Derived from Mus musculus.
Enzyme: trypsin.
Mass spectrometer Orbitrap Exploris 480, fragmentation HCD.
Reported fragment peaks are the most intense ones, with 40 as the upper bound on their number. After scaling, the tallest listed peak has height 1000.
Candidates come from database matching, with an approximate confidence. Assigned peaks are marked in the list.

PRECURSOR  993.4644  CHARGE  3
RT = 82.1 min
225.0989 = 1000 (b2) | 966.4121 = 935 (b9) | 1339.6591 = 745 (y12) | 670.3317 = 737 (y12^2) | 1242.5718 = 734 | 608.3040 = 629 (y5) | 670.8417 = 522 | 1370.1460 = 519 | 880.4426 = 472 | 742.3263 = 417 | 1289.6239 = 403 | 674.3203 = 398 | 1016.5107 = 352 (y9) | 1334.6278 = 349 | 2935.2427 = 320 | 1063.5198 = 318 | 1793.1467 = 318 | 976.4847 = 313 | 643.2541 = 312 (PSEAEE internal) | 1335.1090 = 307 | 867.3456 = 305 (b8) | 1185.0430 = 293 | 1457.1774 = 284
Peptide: SHPSEAEEVPVSFDQPPEGTHLPSYNK
Reliability: 60%